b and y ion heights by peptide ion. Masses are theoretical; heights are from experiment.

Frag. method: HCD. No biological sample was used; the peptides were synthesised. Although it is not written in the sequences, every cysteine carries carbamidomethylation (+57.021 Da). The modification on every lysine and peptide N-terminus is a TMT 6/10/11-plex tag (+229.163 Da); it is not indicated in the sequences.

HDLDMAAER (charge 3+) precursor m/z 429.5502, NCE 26
175.119 6 y1
184.118 3 b1(2+)
223.622 2 y4(2+)
241.632 20 b2(2+)
289.142 7 y5(2+)
298.174 16 b3(2+)
304.162 5 y2
355.687 100 b4(2+)
367.229 7 b1
375.199 33 y3
421.207 15 b5(2+)
446.236 54 y4
456.726 8 b6(2+)
482.256 30 b2
577.276 24 y5
595.340 4 b3
692.303 27 y6
710.367 24 b4
805.387 2 y7
841.408 2 b5

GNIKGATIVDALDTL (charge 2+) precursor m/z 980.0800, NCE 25
233.150 2 y2
514.319 2 b3
550.845 3 b7(2+)
607.387 10 b8(2+)
656.921 18 b9(2+)
714.435 69 b10(2+)
746.393 1 y7
749.953 39 b11(2+)
806.495 46 b12(2+)
864.009 100 b13(2+)
871.577 3 b4
914.533 41 b14(2+)
999.635 2 b6
1100.683 1 b7
1213.767 2 b8
1312.835 2 b9

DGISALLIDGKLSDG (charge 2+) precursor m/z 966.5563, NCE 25
345.197 24 b1
402.219 3 b2
515.303 21 b3
602.335 9 b4
673.372 13 b5
771.469 18 b11(2+)
786.456 21 b6
805.462 72 y6
828.011 18 b12(2+)
871.527 11 b13(2+)
899.540 19 b7
920.489 19 y7
929.040 100 b14(2+)
1012.624 12 b8
1033.573 14 y8
1127.651 44 b9
1146.657 10 y9
1259.741 7 y10
1330.778 3 y11
1417.810 8 y12
1587.916 3 y14

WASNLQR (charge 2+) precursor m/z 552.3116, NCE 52
175.119 100 y1
303.178 10 y2
416.250 47 b1
487.287 35 b2
530.305 4 y4
574.319 26 b3
688.362 24 b4

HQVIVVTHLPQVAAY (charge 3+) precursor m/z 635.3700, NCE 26
182.081 67 y1
248.147 4 b2(2+)
253.118 38 y2
297.682 13 b3(2+)
324.155 5 y3
354.224 14 b4(2+)
367.229 3 b1
403.758 6 b5(2+)
423.224 2 y4
453.292 2 b6(2+)
503.816 2 b7(2+)
572.345 14 b8(2+)
594.356 6 b3
628.887 45 b9(2+)
648.335 2 y6
677.414 4 b10(2+)
707.440 3 b4
741.443 100 b11(2+)
790.977 70 b12(2+)
806.509 9 b5
826.496 70 b13(2+)
862.014 52 b14(2+)
905.577 2 b6
1006.625 3 b7
1143.684 2 b8
1256.768 11 b9

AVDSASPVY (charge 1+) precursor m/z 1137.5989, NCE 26
301.207 7 b1
378.202 6 y3
400.276 11 b2
465.234 3 y4
515.303 42 b3
602.335 15 b4
673.372 43 b5
760.404 100 b6
837.399 1 y8
857.457 4 b7
956.525 41 b8

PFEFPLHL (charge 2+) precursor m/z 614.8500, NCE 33
132.102 4 y1
269.161 83 y2
382.245 4 y3
474.291 4 b2
479.298 10 y4
549.303 20 b7(2+)
603.334 33 b3
626.366 4 y5
750.402 61 b4
847.455 19 b5
960.539 100 b6

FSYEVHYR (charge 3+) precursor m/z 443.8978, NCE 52
175.119 72 y1
238.124 18 y3(2+)
338.182 59 y2
377.239 100 b1
464.271 89 b2
475.241 19 y3
574.310 7 y4
627.334 11 b3
756.377 3 b4

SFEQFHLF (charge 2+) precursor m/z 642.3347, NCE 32
166.086 1 y1
279.170 3 y2
317.202 1 b1
416.229 7 y3
464.271 3 b2
503.253 63 b6(2+)
559.795 14 b7(2+)
563.298 1 y4
593.313 12 b3
721.372 49 b4
868.440 100 b5
1005.499 6 b6

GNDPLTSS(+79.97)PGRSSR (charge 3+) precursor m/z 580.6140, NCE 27
175.119 4 y1
253.146 4 y4(2+)
262.151 1 y2
330.183 100 y6(2+)
349.183 5 y3
413.682 2 y7(2+)
457.198 2 y8(2+)
507.722 4 y9(2+)
516.262 80 b3
612.790 64 y11(2+)
659.358 2 y6
696.330 4 b11(2+)
726.398 3 b5
827.446 1 b6
1014.436 2 y9